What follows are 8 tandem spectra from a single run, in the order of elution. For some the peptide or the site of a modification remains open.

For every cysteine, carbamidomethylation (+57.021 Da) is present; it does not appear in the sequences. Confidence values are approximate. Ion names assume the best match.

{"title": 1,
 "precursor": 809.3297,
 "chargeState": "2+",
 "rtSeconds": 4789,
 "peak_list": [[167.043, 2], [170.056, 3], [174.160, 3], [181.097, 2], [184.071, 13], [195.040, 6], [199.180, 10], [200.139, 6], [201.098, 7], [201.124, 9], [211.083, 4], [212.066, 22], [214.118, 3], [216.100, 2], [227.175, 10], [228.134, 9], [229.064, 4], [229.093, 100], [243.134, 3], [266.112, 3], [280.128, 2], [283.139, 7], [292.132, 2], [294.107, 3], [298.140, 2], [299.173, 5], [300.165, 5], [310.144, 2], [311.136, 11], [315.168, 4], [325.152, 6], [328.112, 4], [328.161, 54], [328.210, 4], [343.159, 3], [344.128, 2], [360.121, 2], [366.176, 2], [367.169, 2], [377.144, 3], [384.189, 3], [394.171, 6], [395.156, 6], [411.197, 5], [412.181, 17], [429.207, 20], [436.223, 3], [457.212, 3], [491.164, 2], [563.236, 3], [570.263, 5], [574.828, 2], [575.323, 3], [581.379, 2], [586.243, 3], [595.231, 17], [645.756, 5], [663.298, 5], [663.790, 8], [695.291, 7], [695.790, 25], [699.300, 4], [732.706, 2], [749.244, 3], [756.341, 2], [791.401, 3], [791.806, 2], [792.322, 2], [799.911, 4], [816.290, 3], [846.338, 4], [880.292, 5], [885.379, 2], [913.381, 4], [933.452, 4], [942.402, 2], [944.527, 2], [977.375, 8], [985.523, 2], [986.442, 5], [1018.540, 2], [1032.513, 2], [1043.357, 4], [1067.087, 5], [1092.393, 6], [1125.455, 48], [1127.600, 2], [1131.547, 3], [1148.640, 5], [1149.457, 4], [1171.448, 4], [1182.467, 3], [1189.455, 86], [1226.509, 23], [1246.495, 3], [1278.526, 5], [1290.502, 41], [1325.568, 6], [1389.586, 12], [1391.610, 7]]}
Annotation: 570.263: y4, 699.300: y5 +E, 846.338: y6 +M(ox), 977.375: y7 +M, 1092.393: y8 +D, 1189.455: y9 +P, 595.231: y9++, 1290.502: y10 +T, 645.756: y10++, 695.291: y11++ +V, 229.093: b2 +NN, 328.161: b3 +V, 429.207: b4 +T, 913.381: y7-CH4SO, 1125.455: y9-CH4SO, 1171.448: y9-H2O, 563.236: y9-CH4SO++, 1226.509: y10-CH4SO, 1325.568: y11-CH4SO, 211.083: b2-H2O, 212.066: b2-NH3, 311.136: b3-NH3, 411.197: b4-H2O, 412.181: b4-NH3, 201.098: a2, 300.165: a3, 201.124: internal VT, 214.118: internal NV, 315.168: internal NVT, 344.128: internal PDM, 491.164: internal PDMM(ox), 749.244: internal PDMM(ox)EE
Top hit: NNVTPDMM(ox)EEMYK
Conf.: 75%
Competing matches: NNVTPDMMEEM(ox)YK [20%]
The doubt is over which residue is modified.
Probable second peptide in the scan: LLLEYTETSYEEK, charge 2, m/z 809.39; its peaks: 227.175: b2, 756.341: y6, 885.379: y7, 1278.526: y10, 1391.610: y11

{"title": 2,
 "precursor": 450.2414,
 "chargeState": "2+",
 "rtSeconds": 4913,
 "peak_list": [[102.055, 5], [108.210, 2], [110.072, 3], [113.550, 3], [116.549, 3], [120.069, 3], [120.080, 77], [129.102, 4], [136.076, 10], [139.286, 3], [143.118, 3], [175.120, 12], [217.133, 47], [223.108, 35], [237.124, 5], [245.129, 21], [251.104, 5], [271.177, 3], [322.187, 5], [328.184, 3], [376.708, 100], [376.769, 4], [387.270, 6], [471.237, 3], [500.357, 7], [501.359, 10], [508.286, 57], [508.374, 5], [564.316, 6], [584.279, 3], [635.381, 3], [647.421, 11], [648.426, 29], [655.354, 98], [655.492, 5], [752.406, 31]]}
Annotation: 175.120: y1 +R, 508.286: y4 +GYI, 655.354: y5 +F, 328.184: y5++, 752.406: y6 +P, 376.708: y6++, 245.129: b2 +FP, 271.177: y2-NH3, 217.133: a2, 120.080: immonium F, 136.076: immonium Y
Top hit: FPFGYIR
Conf.: 99%
Modified residues: none
Formula: C46H62N10O9
From protein: Leukocyte elastase inhibitor (Serpinb1, G3GWX6)
Position in protein: 204-210
Taxon: Cricetulus griseus

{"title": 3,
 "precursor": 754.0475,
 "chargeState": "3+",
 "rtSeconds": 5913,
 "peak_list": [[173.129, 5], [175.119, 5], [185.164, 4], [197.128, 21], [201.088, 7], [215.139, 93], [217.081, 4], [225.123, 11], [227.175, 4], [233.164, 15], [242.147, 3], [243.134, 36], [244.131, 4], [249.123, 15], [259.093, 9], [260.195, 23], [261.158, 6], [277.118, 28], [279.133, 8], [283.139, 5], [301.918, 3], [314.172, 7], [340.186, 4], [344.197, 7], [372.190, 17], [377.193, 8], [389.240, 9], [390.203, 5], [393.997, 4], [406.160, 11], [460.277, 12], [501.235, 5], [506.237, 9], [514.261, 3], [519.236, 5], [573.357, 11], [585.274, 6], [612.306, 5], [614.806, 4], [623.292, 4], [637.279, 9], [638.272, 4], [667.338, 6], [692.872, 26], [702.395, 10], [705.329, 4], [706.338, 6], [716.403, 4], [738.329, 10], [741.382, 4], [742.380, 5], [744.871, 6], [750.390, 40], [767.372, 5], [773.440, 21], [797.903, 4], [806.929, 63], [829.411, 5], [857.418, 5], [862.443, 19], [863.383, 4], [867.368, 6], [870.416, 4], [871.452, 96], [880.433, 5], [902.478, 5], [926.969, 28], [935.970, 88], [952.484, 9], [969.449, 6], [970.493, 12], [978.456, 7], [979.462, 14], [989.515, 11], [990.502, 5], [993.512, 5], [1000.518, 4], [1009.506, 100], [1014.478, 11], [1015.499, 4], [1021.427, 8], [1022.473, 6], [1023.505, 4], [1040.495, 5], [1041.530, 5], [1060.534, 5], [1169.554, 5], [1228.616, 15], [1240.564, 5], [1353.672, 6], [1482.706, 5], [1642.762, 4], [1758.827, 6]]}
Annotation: 260.195: y2 +LK, 389.240: y3 +E, 460.277: y4 +A, 573.357: y5 +L, 702.395: y6 +E, 773.440: y7 +A, 902.478: y8 +E, 989.515: y9 +S, 1060.534: y10 +A, 692.872: y13++ +RPA, 750.390: y14++ +D, 806.929: y15++ +L, 871.452: y16++ +E, 935.970: y17++ +E, 1009.506: y18++ +F, 243.134: b2 +EL, 390.203: b3 +F, 519.236: b4 +E, 741.382: y14-H2O++, 862.443: y16-H2O++, 926.969: y17-H2O++, 1000.518: y18-H2O++, 225.123: b2-H2O, 372.190: b3-H2O, 501.235: b4-H2O, 1014.478: b8-H2O, 215.139: a2, 201.088: internal EA, 217.081: internal SE, 233.164: internal LF-CO, 249.123: internal FE-CO, 259.093: internal EE, 261.158: internal LF, 277.118: internal FE, 314.172: internal AEL, 406.160: internal FEE, 514.261: internal ELDR
Top hit: ELFEELDRPAASEAELAELK
Conf.: 99%
Modified residues: none
Formula: C99H158N24O36
From protein: Activating signal cointegrator 1 complex subunit 3 (Dhx37, A0A8C2MBM7)
Position in protein: 806-825
Taxon: Cricetulus griseus

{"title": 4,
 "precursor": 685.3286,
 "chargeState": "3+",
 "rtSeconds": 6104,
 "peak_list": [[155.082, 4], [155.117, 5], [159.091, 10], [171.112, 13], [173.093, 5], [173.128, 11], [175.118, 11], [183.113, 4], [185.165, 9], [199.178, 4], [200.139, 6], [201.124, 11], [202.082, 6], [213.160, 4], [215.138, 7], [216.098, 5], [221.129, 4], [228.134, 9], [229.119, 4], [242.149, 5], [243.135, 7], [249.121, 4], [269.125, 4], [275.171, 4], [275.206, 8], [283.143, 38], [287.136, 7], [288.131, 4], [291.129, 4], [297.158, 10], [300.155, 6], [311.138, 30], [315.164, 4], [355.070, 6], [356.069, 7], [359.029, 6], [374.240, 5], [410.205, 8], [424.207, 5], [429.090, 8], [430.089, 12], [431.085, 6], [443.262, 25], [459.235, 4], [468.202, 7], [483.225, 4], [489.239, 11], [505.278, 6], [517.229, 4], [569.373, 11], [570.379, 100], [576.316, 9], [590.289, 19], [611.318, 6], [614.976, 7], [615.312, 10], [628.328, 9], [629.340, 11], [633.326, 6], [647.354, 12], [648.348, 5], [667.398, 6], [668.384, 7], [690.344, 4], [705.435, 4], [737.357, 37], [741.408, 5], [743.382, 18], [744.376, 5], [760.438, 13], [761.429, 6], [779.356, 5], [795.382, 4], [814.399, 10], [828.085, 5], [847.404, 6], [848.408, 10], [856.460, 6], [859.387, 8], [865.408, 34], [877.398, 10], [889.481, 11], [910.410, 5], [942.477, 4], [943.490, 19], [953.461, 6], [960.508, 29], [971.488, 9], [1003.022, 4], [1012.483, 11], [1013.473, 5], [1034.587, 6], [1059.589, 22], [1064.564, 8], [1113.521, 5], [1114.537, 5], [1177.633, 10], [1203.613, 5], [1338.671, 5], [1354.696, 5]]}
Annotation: 275.171: y2 +QK, 443.262: y4 +PA, 629.340: y5 +W, 743.382: y6 +N, 856.460: y7 +I, 943.490: y8 +S, 633.326: b5, 877.398: b7 +ED, 517.229: b4-NH3, 615.312: b5-H2O, 859.387: b7-H2O, 159.091: immonium W
Top hit: QELYVEDYASINWPAQK
Conf.: 90%
Modified residues: none
Formula: C94H136N22O30
From protein: Terpene cyclase/mutase family member (Lss, G3H8Y0)
Position in protein: 263-279
Taxon: Cricetulus griseus

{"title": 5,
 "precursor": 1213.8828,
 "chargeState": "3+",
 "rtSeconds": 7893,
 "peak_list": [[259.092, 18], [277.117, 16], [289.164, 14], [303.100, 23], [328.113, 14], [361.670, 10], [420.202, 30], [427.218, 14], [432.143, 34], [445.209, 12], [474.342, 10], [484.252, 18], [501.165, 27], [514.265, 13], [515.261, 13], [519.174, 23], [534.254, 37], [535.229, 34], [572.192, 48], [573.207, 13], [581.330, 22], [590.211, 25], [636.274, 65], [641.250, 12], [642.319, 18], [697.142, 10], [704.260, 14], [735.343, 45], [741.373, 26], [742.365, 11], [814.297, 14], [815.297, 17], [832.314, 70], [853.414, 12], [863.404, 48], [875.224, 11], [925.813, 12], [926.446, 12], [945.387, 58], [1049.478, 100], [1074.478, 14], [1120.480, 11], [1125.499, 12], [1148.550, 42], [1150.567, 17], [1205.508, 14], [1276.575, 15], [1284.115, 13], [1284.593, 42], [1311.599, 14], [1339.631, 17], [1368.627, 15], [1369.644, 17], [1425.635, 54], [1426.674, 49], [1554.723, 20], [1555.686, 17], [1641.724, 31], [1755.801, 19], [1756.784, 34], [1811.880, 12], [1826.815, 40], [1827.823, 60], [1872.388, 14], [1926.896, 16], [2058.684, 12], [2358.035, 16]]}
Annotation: 289.164: y2 +NR, 420.202: y3 +M, 535.229: y4 +D, 636.274: y5 +T, 735.343: y6 +V, 863.404: y7 +Q, 1049.478: y8 +W, 1148.550: y9 +V, 1311.599: y10 +Y, 1368.627: y11 +G, 1425.635: y12 +G, 1554.723: y13 +E, 1641.724: y14 +S, 1755.801: y15 +N, 1826.815: y16 +A, 1284.115: y23++, 303.100: b2 +(ac)-ME, 432.143: b3 +E, 519.174: b4 +S, 590.211: b5 +A, 704.260: b6 +N, 832.314: b7 +Q, 945.387: b8 +L, 1339.631: y24-NH3++, 501.165: b4-H2O, 572.192: b5-H2O, 814.297: b7-H2O, 815.297: b7-NH3, 259.092: internal EE, 427.218: internal PLSE, 484.252: internal NQLQ, 515.261: internal WQVT, 1827.823: y16 M+1
Top hit: (ac)-MEESANQLQPLSESQVANSEGGYVWQVTDMNR
Conf.: 99%
Modified residues: acetylation on the N-terminus
Formula: C152H235N43O57S2

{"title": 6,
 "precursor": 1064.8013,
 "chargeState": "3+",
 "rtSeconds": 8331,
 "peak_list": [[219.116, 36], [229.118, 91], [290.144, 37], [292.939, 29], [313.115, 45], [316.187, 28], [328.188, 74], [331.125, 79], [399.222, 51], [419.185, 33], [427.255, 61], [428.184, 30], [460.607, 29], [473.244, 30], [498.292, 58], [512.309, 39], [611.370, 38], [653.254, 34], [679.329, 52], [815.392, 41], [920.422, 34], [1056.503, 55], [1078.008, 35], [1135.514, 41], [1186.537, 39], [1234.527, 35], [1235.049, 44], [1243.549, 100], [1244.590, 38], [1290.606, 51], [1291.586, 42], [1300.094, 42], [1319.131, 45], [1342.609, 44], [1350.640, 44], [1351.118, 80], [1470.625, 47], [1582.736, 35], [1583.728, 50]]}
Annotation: 290.144: y2 +DR, 419.185: y3 +E, 679.329: y5 +FL, 1582.736: y12, 920.422: y14++ +WA, 1078.008: y17++ +SLD, 1135.514: y18++ +D, 331.125: b3 +DTN, 1234.527: y20-NH3++, 1290.606: y21-H2O++, 313.115: b3-H2O, 1583.728: y12 M+1
Top hit: DTNYTLNTDSLDWALYDHLM(ox)DFLEDR
Conf.: 90%
Modified residues: oxidation on M20
Formula: C140H202N34O50S

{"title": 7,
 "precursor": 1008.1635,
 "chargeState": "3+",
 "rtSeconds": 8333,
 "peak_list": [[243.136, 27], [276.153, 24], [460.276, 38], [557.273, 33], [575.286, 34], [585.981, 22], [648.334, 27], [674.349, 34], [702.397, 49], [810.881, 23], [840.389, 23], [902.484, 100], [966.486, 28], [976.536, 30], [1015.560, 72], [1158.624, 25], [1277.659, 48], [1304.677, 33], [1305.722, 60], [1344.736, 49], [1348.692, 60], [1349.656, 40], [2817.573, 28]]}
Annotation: 276.153: y2 +EK, 460.276: y4 +AL, 702.397: y6 +IE, 902.484: y8 +AE, 1015.560: y9 +L, 1277.659: y11 +DF, 1348.692: y12 +A, 243.136: b2 +EL, 575.286: b5 +FNA, 674.349: b6 +V, 1158.624: b11, 557.273: b5-H2O
Top hit: ELFNAVSGLNISADNEADFLAEIEALEK
Conf.: 90%
Modified residues: none
Formula: C133H208N32O48

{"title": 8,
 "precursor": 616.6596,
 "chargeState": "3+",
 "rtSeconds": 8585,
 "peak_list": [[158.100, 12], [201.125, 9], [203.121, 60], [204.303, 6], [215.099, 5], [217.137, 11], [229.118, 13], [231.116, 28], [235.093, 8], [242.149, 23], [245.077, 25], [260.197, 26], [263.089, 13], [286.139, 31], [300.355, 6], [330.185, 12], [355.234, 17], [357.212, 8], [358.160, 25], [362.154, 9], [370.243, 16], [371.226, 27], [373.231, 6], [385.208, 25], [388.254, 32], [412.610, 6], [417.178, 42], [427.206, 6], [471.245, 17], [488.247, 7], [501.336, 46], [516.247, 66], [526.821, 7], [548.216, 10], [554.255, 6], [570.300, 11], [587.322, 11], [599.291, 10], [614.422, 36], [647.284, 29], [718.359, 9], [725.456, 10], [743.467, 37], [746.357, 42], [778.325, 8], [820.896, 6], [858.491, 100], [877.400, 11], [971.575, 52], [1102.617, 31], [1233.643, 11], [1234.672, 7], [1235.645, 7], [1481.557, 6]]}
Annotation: 260.197: y2 +LK, 388.254: y3 +Q, 501.336: y4 +L, 614.422: y5 +L, 743.467: y6 +E, 858.491: y7 +D, 971.575: y8 +L, 1102.617: y9 +M, 1233.643: y10 +M, 231.116: b2 +MV, 330.185: b3 +V, 516.247: b5 +DA, 746.357: b7 +VM, 877.400: b8 +M, 370.243: y3-H2O, 371.226: y3-NH3, 725.456: y6-H2O, 427.206: b4-H2O, 203.121: a2, 718.359: a7, 201.125: internal LD-CO, 229.118: internal LD, 235.093: internal MM-CO, 242.149: internal LQ, 245.077: internal DE, 263.089: internal MM, 286.139: internal VDA, 355.234: internal LLQ, 358.160: internal LDE, 362.154: internal VMM, 385.208: internal VVDA, 417.178: internal DAVM, 471.245: internal LDEL
Top hit: MVVDAVMMLDELLQLK
Conf.: 99%
Modified residues: none
Formula: C81H142N18O24S3

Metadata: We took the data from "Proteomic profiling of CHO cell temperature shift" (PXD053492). Taxon: Cricetulus griseus. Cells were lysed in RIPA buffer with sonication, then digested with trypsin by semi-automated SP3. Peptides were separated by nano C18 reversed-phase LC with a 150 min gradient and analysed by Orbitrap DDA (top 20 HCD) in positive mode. Conditions of this sample: strain: CHO-K1 (monoclonal antibody producing); material: cells; medium: SFM-II; treatment: 37 °C (no shift). Proteolytic enzyme: trypsin. How were the spectra acquired? On Orbitrap Eclipse, using HCD.